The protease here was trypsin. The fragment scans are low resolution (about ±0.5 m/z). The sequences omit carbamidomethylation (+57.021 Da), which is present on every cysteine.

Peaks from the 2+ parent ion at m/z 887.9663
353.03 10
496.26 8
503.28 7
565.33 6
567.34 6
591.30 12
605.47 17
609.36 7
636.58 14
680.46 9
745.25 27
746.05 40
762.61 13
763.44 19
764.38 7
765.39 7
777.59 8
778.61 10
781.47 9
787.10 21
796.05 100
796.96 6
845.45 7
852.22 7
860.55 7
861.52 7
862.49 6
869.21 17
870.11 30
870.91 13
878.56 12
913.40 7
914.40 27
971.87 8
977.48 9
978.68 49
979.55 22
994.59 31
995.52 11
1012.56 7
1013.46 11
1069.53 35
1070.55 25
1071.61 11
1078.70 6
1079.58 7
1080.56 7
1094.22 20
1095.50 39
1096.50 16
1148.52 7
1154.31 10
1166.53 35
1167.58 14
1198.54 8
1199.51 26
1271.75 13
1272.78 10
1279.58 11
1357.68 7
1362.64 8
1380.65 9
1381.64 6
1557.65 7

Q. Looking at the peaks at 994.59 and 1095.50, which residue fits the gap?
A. The gap is 100.91, which matches threonine (T), residue mass 101.05.

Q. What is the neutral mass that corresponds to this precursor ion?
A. By the relation M = (m/z − 1.00728) × 2, M is 1773.918 Da.

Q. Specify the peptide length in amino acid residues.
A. The peptide is 17 residues long.

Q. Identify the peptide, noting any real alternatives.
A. ALPITLATNDEAM(ox)TVAK
Assignment confidence: 99%
Also possible: n/a

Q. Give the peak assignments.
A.
496.26 b5
565.33 y5
591.30 b6-H2O
609.36 b6
636.58 y6
680.46 b7
763.44 b8-H2O
764.38 b8-H2O M+1
781.47 b8
787.10 y15-H2O 2+
796.05 y15 2+
878.56 b9-NH3
977.48 y9-NH3
994.59 y9
995.52 y9 M+1
1078.70 y10-NH3
1095.50 y10
1096.50 y10 M+1
1148.52 y11-H2O
1166.53 y11
1167.58 y11 M+1
1279.58 y12
1357.68 b13
1362.64 y13-H2O
1380.65 y13
1381.64 y13 M+1
1557.65 b15